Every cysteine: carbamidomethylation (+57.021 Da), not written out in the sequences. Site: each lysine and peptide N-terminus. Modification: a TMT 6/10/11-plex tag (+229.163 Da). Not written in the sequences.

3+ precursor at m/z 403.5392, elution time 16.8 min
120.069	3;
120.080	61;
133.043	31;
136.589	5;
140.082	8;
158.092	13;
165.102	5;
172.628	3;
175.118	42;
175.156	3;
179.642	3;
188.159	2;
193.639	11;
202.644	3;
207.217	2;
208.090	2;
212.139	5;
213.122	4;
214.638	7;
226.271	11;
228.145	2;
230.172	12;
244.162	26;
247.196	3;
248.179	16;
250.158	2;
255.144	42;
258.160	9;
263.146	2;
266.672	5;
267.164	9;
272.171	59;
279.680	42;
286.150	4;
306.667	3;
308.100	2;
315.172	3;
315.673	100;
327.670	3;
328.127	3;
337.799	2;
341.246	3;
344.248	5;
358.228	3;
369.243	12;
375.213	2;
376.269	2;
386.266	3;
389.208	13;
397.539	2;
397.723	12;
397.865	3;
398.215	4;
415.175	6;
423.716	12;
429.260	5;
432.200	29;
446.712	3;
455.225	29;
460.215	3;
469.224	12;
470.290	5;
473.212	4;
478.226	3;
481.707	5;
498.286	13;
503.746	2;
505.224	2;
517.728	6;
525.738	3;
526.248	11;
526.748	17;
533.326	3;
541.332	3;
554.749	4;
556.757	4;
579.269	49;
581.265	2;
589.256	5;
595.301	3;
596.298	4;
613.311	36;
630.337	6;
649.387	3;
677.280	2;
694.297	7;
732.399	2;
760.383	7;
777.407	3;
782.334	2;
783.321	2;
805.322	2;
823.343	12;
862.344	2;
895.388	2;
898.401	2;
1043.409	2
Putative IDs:
1. REDFCPR (confidence 0.99)
Elemental formula: C48[13C]4H82N15[15N]O15S
Error: -1.1 ppm
Matched intensity: 61%
Bonds covered: 6 of 6
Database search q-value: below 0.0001
What each peak is: 175.118 [y1]; 272.171 [y2]; 136.589 [y2²⁺]; 432.200 [y3]; 579.269 [y4]; 694.297 [y5]; 823.343 [y6]; 193.639 [b1²⁺]; 258.160 [b2²⁺]; 630.337 [b3]; 315.673 [b3²⁺]; 777.407 [b4]; 389.208 [b4²⁺]; 469.224 [b5²⁺]; 158.092 [y1-NH3]; 255.144 [y2-NH3]; 415.175 [y3-NH3]; 208.090 [y3-NH3²⁺]; 805.322 [y6-H2O]; 498.286 [b2-NH3]; 613.311 [b3-NH3]; 306.667 [b3-H2O²⁺]; 760.383 [b4-NH3]; 460.215 [b5-H2O²⁺]; 397.539 [p-H2O³⁺]; 397.865 [p-NH3³⁺]; 120.080 [imm. F]; 133.043 [imm. C(cam)]; 230.172 [tag ion]

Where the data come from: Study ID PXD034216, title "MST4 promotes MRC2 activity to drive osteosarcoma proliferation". This sample is of Homo sapiens origin. The study examines how the kinase MST4 drives osteosarcoma cell proliferation. SaOS-2 osteosarcoma cells overexpressing MST4 were compared with empty-vector control cells (three dish replicates each) by TMT-labelled quantitative proteomics, with follow-up PRM validation and siRNA knockdown of candidate proteins. Recorded for this sample: strain: SaOS-2; material: osteosarcoma cells; tmt mix: MST4 overexpression and empty vector control, three replicates each. Proteolytic enzyme: trypsin. Peptides were fragmented with HCD and the spectra were recorded on Orbitrap Fusion.